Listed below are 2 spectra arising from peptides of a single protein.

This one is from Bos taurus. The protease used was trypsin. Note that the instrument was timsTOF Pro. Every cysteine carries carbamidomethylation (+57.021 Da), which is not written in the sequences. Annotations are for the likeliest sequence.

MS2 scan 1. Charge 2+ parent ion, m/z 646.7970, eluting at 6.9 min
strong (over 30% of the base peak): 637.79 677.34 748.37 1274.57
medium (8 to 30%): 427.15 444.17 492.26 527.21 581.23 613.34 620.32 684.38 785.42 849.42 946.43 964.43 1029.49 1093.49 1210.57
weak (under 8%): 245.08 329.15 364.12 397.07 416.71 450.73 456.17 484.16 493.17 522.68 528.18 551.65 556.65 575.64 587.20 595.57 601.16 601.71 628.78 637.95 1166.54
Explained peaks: 492.26 y4+, 620.32 y5+, 677.34 y6+, 748.37 y7+, 849.42 y8+, 964.43 y9+, 1093.49 y10+, 329.15 b3+, 444.17 b4+, 613.34 y6-CH4SO+, 684.38 y7-CH4SO+, 785.42 y8-CH4SO+, 946.43 y9-H2O+, 1029.49 y10-CH4SO+, 427.15 b4-NH3+, 527.21 b5-H2O+, 528.18 b5-NH3+, 637.79 prec-H2O++
Call: QAEDTAGQM[Oxidation]AVR
Confidence: almost certain
Other contenders: none

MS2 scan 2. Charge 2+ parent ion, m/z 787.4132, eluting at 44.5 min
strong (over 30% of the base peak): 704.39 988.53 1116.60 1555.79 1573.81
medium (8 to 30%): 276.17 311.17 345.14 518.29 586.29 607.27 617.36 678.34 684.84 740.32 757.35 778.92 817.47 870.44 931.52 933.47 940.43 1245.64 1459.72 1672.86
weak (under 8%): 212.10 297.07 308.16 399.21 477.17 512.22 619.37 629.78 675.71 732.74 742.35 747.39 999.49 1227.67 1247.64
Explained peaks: 276.17 y2+, 518.29 y4+, 617.36 y5+, 704.39 y6+, 817.47 y7+, 931.52 y8+, 988.53 y9+, 1116.60 y10+, 1245.64 y11+, 586.29 b5+, 757.35 b7+, 870.44 b8+, 678.34 y12-H2O++, 311.17 b3-H2O+, 740.32 b7-NH3+, 940.43 b9-NH3+, 1573.81 prec+, 345.14 internal-SQE
Call: LSQEQGNLSVLETR
Confidence: almost certain
Other contenders: none

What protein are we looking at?
Immunoglobulin superfamily member 3 (IGSF3, F1MJ00).

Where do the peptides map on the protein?
LSQEQGNLSVLETR (839-852), QAEDTAGQMAVR (954-965).

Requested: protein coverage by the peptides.
Of the 1214 residues in the protein, the peptides cover 26, or 2%.